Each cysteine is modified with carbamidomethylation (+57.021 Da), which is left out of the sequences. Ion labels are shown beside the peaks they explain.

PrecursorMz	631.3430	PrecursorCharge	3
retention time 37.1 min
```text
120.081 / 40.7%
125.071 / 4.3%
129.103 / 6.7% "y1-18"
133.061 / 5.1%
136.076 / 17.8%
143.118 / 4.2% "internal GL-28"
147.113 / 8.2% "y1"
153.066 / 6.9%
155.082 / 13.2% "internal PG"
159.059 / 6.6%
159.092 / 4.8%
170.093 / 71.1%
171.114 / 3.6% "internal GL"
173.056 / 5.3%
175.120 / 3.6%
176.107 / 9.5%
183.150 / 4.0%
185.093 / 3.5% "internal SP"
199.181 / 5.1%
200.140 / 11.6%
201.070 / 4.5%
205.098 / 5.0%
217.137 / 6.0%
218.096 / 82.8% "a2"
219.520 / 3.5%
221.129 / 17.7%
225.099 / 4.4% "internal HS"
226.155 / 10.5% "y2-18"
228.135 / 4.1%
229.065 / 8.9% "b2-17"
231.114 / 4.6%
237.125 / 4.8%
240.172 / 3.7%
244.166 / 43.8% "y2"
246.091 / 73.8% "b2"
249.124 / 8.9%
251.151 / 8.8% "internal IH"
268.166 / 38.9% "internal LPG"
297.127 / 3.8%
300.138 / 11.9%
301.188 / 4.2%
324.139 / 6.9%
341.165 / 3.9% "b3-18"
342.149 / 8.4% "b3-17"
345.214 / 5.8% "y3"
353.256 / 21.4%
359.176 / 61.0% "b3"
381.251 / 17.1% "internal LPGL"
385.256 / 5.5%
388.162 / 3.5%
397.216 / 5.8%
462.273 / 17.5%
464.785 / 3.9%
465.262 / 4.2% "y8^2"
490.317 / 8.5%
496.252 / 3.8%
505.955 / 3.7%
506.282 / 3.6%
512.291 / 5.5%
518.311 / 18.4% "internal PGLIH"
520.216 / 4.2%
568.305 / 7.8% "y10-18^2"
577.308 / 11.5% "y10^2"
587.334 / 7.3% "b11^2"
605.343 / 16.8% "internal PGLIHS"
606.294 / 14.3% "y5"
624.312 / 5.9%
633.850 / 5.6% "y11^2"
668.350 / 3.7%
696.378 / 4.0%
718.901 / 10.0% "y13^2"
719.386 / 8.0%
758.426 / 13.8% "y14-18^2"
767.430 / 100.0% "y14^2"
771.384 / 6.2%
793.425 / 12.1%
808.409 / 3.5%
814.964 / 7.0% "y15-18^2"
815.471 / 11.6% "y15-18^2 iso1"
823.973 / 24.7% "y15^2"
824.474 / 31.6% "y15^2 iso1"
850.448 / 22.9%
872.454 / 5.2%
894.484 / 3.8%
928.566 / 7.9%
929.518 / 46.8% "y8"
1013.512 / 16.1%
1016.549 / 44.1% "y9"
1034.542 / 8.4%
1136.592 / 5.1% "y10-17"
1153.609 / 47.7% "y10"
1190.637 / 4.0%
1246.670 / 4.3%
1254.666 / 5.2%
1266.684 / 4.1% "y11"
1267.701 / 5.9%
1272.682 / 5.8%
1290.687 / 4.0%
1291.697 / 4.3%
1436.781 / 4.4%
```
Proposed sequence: NMLPGLIHSPLICTTPK
Confidence: 99%
Elemental formula: C84H142N22O23S2; Intensity explained: 62%; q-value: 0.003; From protein: Histone-lysine N-methyltransferase SETD5 (SETD5, Q9C0A6); Neutral mass: 1891.007 Da; Stretches of unproven order: N1-M2, G5-L6, P10-L11, C13-T14

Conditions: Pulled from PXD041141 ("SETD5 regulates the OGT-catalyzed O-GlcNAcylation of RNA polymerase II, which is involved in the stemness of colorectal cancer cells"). The sample derives from Homo sapiens. The study asks how SETD5 drives stemness of colorectal cancer cells and whether it mediates OGT-catalyzed O-GlcNAcylation of RNA polymerase II. For mass spectrometry, Flag-tagged SETD5 was expressed in HEK293T cells together with OGT under OGA inhibitor (Thiamet-G) treatment, immunoprecipitated, and gel-digested to map its O-GlcNAcylation sites. The proteins underwent trypsin digestion. Peptides were fragmented with HCD and the spectra were recorded on Orbitrap Fusion Lumos.